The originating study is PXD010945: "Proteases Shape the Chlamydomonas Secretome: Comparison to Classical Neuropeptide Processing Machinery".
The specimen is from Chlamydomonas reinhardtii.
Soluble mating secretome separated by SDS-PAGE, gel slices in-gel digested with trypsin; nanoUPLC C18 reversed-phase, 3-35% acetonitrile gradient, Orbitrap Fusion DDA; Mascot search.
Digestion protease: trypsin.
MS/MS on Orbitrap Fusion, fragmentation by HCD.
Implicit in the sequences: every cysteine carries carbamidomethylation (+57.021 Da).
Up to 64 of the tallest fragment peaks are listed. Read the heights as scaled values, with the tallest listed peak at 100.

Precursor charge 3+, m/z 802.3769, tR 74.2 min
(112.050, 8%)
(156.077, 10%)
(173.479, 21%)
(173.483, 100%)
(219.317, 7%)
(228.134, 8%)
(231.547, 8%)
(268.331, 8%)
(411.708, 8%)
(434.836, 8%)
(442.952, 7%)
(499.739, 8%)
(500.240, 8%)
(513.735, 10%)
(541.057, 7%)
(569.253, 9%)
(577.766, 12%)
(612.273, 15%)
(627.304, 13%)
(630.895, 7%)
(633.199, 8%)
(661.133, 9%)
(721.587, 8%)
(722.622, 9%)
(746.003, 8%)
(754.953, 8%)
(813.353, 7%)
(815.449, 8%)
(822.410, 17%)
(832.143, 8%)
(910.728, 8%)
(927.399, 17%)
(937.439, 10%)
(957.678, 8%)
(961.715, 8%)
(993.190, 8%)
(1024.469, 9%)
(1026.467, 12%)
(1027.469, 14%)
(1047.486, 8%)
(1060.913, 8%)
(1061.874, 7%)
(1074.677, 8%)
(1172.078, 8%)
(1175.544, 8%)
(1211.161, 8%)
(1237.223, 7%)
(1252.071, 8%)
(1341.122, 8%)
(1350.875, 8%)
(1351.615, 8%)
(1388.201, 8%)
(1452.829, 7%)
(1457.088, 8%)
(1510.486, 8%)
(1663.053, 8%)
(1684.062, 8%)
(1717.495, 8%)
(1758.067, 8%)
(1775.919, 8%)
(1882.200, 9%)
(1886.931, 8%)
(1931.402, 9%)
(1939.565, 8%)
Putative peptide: SQSHMLENVQVQSDPIAAADGAH, probability 90%
Theoretical neutral mass: 2404.1077 Da | Error: +0.5 ppm | Peptide ends: one end was not made by the enzyme | Order taken from the database: S1-E7, P15-I16, A17-A22
Explained peaks:
(112.050, 8%) = none
(156.077, 10%) = y1
(173.479, 21%) = none
(173.483, 100%) = none
(219.317, 7%) = none
(228.134, 8%) = none
(231.547, 8%) = none
(268.331, 8%) = none
(411.708, 8%) = y9++
(434.836, 8%) = none
(442.952, 7%) = none
(499.739, 8%) = none
(500.240, 8%) = none
(513.735, 10%) = b9++
(541.057, 7%) = none
(569.253, 9%) = b10-NH3++
(577.766, 12%) = b10++
(612.273, 15%) = y7
(627.304, 13%) = b11++
(630.895, 7%) = none
(633.199, 8%) = none
(661.133, 9%) = none
(721.587, 8%) = none
(722.622, 9%) = none
(746.003, 8%) = none
(754.953, 8%) = none
(813.353, 7%) = b7
(815.449, 8%) = none
(822.410, 17%) = y9
(832.143, 8%) = none
(910.728, 8%) = none
(927.399, 17%) = b8
(937.439, 10%) = y10
(957.678, 8%) = none
(961.715, 8%) = none
(993.190, 8%) = none
(1024.469, 9%) = y11
(1026.467, 12%) = b9
(1027.469, 14%) = b9 M+1
(1047.486, 8%) = none
(1060.913, 8%) = none
(1061.874, 7%) = none
(1074.677, 8%) = none
(1172.078, 8%) = none
(1175.544, 8%) = none
(1211.161, 8%) = none
(1237.223, 7%) = none
(1252.071, 8%) = none
(1341.122, 8%) = none
(1350.875, 8%) = none
(1351.615, 8%) = none
(1388.201, 8%) = none
(1452.829, 7%) = none
(1457.088, 8%) = none
(1510.486, 8%) = none
(1663.053, 8%) = none
(1684.062, 8%) = none
(1717.495, 8%) = none
(1758.067, 8%) = none
(1775.919, 8%) = none
(1882.200, 9%) = none
(1886.931, 8%) = none
(1931.402, 9%) = none
(1939.565, 8%) = none